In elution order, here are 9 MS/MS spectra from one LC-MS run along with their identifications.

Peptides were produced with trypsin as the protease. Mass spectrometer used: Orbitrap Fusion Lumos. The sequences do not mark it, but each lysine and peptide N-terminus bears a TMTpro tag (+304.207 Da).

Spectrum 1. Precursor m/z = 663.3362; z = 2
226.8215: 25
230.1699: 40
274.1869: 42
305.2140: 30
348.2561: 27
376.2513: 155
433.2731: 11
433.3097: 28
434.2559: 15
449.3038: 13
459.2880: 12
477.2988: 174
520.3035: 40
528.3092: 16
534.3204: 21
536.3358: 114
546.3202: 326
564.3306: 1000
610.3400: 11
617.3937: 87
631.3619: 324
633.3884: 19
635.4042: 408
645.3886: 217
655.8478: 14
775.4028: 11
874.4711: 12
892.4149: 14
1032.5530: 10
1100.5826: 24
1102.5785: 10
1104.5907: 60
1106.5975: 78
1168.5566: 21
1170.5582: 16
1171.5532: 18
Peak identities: 274.1869 y2, 892.4149 y7, 434.2559 b1, 305.2140 intact tag
Peptide call: EPENYDVR
Match confidence: highly likely, 85%
Runners-up: none of these (less likely, 15%)
Theoretical neutral mass: 1324.6584 Da; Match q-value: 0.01; Order taken from the database: P2-D6, V7-R8

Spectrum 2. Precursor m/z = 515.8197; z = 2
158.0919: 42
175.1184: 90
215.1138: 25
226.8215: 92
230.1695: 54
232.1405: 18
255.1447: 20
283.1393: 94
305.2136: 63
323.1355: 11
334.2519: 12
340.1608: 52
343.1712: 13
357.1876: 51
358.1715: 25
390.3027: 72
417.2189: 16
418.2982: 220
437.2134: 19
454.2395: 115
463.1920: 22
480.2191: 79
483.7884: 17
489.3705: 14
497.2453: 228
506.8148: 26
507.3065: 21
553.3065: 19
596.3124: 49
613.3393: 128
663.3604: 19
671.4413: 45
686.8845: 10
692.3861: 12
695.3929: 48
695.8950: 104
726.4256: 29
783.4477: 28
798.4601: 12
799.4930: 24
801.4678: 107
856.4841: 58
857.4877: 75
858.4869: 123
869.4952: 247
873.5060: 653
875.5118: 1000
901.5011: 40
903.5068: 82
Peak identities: 175.1184 y1, 232.1405 y2, 417.2189 y4, 613.3393 y6, 418.2982 b1, 671.4413 b4, 799.4930 b5, 158.0919 y1-NH3, 215.1138 y2-NH3, 343.1712 y3-NH3, 497.2453 y5-NH3, 596.3124 y6-NH3, 390.3027 a1, 489.3705 a2, 506.8148 precursor-H2O^2+, 507.3065 precursor-NH3^2+, 283.1393 int. PGQ, 340.1608 int. PGQG, 305.2136 intact tag
Peptide call: IVPGQGR
Match confidence: almost certain, 98%
Runners-up: none in contention
Theoretical neutral mass: 1029.6256 Da; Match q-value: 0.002; Order taken from the database: V2-P3

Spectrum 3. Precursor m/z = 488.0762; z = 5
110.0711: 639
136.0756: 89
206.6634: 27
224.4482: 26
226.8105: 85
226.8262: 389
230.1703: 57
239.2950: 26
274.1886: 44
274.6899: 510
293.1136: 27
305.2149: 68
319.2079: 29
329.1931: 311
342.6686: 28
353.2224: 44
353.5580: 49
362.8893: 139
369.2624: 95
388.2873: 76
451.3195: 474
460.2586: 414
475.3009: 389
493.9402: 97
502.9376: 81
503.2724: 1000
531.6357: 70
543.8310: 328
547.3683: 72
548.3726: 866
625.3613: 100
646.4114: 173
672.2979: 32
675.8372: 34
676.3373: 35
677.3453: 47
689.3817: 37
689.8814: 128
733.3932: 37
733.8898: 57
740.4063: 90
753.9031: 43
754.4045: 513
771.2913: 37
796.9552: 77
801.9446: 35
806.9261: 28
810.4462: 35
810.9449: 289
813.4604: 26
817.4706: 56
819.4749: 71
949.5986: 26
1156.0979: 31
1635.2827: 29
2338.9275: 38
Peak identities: 451.3195 y1, 548.3726 y2, 274.6899 y2^2+, 369.2624 b1^2+, 949.5986 b3, 475.3009 b3^2+, 543.8310 b4^2+, 362.8893 b4^3+, 625.3613 b5^2+, 689.8814 b6^2+, 460.2586 b6^3+, 754.4045 b7^2+, 503.2724 b7^3+, 810.9449 b8^2+, 801.9446 b8-H2O^2+, 293.1136 int. YE, 771.2913 int. PDHYEE, 110.0711 imm H, 136.0756 imm Y, 305.2149 intact tag
Peptide call: KPDHYEEIHMPK
Match confidence: almost certain, 99%
Runners-up: none in contention
Theoretical neutral mass: 2435.3453 Da; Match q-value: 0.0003; Order taken from the database: P2-D3, H9-M10

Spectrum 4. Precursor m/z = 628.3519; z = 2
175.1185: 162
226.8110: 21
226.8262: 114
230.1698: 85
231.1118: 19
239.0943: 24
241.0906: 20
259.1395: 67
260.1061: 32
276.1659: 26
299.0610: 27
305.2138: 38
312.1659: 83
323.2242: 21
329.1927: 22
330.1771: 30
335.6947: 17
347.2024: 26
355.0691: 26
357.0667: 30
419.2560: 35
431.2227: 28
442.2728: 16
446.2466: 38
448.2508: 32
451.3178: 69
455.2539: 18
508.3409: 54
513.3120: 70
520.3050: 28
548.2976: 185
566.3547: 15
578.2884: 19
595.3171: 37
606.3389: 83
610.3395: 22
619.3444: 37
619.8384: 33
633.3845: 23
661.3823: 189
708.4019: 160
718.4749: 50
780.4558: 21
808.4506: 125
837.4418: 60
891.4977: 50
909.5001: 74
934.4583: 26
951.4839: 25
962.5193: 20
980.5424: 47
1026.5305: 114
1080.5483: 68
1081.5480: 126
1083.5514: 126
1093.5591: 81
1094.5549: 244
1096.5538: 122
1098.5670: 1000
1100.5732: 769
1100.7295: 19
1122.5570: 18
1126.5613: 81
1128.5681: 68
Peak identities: 175.1185 y1, 276.1659 y2, 347.2024 y3, 448.2508 y4, 595.3171 y5, 708.4019 y6, 837.4418 y7, 419.2560 b1, 548.2976 b2, 661.3823 b3, 808.4506 b4, 909.5001 b5, 980.5424 b6, 259.1395 y2-NH3, 329.1927 y3-H2O, 330.1771 y3-NH3, 431.2227 y4-NH3, 578.2884 y5-NH3, 962.5193 b6-H2O, 520.3050 a2, 633.3845 a3, 780.4558 a4, 619.3444 precursor-H2O^2+, 619.8384 precursor-NH3^2+, 305.2138 intact tag
Peptide call: NELFTATR
Match confidence: almost certain, 99%
Runners-up: none in contention
Theoretical neutral mass: 1254.6893 Da; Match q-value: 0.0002; Order taken from the database: none

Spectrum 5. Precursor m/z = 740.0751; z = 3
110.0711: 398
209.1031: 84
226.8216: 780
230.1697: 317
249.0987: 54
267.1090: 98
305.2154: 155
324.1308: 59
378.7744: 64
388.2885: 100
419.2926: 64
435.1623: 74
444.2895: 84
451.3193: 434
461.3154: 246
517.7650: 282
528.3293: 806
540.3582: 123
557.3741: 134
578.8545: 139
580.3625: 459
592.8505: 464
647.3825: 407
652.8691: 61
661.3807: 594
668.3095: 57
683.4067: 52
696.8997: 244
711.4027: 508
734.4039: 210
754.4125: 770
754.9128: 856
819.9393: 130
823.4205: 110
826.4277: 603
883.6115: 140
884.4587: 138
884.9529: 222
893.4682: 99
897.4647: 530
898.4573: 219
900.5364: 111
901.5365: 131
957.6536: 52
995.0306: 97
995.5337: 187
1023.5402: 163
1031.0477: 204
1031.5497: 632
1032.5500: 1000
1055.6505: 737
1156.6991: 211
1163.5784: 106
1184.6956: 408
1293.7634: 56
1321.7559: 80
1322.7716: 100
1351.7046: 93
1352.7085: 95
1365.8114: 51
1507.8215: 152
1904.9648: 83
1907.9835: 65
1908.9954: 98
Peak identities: 451.3193 y1, 580.3625 y2, 711.4027 y3, 826.4277 y4, 897.4647 y5, 517.7650 y6^2+, 1163.5784 y7, 668.3095 y9^2+, 461.3154 b1, 883.6115 b5, 1055.6505 b7, 528.3293 b7^2+, 1184.6956 b8, 592.8505 b8^2+, 1321.7559 b9, 661.3807 b9^2+, 696.8997 b10^2+, 1507.8215 b11, 754.4125 b11^2+, 819.9393 b12^2+, 884.4587 b13^2+, 557.3741 b2-NH3, 652.8691 b9-NH3^2+, 1156.6991 a8, 1293.7634 a9, 734.4039 precursor-NH3^3+, 209.1031 int. HA, 249.0987 int. EH-H2O, 267.1090 int. EH, 324.1308 int. HAD, 110.0711 imm H, 305.2154 intact tag, 754.9128 b11^2+ 13C, 884.9529 b13^2+ 13C
Peptide call: RIPIVGDEHADMEK
Match confidence: almost certain, 99%
Runners-up: none in contention
Theoretical neutral mass: 2217.2073 Da; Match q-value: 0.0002; Order taken from the database: I2-V5, G6-D7

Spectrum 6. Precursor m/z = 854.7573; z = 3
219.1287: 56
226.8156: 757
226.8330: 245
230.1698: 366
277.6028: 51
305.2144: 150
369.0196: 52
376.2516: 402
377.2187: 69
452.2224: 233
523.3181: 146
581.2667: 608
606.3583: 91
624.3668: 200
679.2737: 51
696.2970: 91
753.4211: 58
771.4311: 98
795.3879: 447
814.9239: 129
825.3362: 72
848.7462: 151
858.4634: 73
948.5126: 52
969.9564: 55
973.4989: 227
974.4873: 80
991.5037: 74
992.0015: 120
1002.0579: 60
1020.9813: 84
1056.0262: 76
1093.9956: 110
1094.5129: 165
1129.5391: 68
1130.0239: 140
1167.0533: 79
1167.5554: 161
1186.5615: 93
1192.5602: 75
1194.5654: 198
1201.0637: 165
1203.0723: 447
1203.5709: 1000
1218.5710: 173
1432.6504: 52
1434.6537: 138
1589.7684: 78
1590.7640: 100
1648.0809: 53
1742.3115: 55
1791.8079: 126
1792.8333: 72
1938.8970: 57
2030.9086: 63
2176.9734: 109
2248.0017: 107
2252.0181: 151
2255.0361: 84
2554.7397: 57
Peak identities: 452.2224 y3, 581.2667 y4, 696.2970 y5, 825.3362 y6, 1589.7684 y11, 795.3879 y11^2+, 1791.8079 y13, 1938.8970 y14, 969.9564 y14^2+, 1093.9956 y16^2+, 376.2516 b1, 523.3181 b2, 624.3668 b3, 771.4311 b4, 858.4634 b5, 973.4989 b6, 991.5037 b13^2+, 1056.0262 b14^2+, 1194.5654 b16^2+, 679.2737 y5-NH3, 606.3583 b3-H2O, 753.4211 b4-H2O, 1129.5391 b8-H2O, 848.7462 precursor-H2O^3+, 305.2144 intact tag, 992.0015 b13^2+ 13C, 1590.7640 y11 13C
Peptide call: AFTFSDSSASKEDENYR
Match confidence: almost certain, 99%
Runners-up: none in contention
Theoretical neutral mass: 2561.2531 Da; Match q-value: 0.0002; Order taken from the database: S7-K11, N15-Y16

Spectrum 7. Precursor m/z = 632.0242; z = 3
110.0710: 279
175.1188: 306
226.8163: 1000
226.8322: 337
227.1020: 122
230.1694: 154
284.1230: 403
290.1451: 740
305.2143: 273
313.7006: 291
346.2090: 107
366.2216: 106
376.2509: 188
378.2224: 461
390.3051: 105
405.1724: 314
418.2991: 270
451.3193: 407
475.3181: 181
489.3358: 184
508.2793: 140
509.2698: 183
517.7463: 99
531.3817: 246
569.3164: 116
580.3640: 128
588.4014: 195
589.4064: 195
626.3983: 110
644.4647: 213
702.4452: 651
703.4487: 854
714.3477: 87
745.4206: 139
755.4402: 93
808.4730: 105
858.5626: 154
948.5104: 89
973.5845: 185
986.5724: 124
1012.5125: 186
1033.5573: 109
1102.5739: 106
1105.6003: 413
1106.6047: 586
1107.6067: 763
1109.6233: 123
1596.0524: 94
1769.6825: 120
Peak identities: 451.3193 y1, 580.3640 y2, 808.4730 y4, 418.2991 b1, 489.3358 b2, 626.3983 b3, 313.7006 b3^2+, 755.4402 b4, 378.2224 b4^2+, 508.2793 b6^2+, 390.3051 a1, 110.0710 imm H, 305.2143 intact tag
Peptide call: IAHELM[Oxidation]ADLEK
Match confidence: almost certain, 99%
Runners-up: none in contention
Theoretical neutral mass: 1893.0527 Da; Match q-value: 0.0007; Order taken from the database: L5-M6, D8-L9

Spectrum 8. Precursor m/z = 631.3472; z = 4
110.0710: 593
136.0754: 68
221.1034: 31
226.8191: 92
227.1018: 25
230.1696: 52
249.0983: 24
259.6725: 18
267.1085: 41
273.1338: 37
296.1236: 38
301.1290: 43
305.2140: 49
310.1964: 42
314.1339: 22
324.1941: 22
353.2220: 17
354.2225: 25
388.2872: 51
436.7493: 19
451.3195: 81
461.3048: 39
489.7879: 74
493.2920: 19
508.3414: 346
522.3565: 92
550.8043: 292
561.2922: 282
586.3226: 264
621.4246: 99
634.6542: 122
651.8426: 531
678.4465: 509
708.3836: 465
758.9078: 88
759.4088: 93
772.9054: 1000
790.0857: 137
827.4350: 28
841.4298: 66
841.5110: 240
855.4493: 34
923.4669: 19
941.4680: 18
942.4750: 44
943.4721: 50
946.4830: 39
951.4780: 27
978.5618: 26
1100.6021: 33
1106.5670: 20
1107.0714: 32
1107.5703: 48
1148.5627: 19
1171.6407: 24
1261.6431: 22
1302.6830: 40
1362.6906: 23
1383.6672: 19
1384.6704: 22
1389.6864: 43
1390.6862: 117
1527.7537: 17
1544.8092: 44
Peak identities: 508.3414 y2, 621.4246 y3, 678.4465 y4, 841.5110 y5, 978.5618 y6, 489.7879 y6^2+, 259.6725 b2^2+, 324.1941 b3^2+, 436.7493 b5^2+, 493.2920 b6^2+, 1100.6021 b7, 550.8043 b7^2+, 1171.6407 b8, 586.3226 b8^2+, 1302.6830 b9, 651.8426 b9^2+, 708.3836 b10^2+, 1544.8092 b11, 772.9054 b11^2+, 841.4298 b12^2+, 561.2922 b12^3+, 951.4780 b14^2+, 634.6542 b14^3+, 942.4750 b14-H2O^2+, 227.1018 int. EP, 249.0983 int. EH-H2O, 267.1085 int. EH, 273.1338 int. HY-CO, 301.1290 int. HY, 110.0710 imm H, 136.0754 imm Y, 305.2140 intact tag
Peptide call: GREPQLDAMLEHYGIKG
Match confidence: almost certain, 99%
Runners-up: none in contention
Theoretical neutral mass: 2521.3608 Da; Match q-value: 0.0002; Order taken from the database: G1-R2, P4-Q5, K16-G17

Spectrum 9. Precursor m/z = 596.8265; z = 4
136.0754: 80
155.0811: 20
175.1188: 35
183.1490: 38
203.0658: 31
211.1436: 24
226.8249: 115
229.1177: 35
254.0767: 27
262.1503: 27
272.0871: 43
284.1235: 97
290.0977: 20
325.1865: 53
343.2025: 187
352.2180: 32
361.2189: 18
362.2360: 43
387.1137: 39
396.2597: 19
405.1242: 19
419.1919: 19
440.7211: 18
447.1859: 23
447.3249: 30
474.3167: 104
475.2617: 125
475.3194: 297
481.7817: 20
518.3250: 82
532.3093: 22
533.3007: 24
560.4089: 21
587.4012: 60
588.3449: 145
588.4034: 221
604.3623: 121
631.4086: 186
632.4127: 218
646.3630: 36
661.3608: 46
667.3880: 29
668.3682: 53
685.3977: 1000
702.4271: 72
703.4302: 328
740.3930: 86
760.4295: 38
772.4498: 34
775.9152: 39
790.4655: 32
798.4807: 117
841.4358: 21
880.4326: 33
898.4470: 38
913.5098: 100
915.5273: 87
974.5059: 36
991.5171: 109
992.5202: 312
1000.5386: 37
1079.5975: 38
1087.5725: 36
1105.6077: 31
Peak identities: 481.7817 y5^2+, 532.3093 y6^2+, 646.3630 y8^2+, 740.3930 y10^2+, 775.9152 y11^2+, 841.4358 y12^2+, 604.3623 b3, 703.4302 b4
Peptide call: VEAVMAGMDITPEREK
Match confidence: highly likely, 90%
Runners-up: none in contention
Theoretical neutral mass: 2383.2736 Da; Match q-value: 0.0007; Order taken from the database: V1-A3, G7-M8, D9-I10, P12-K16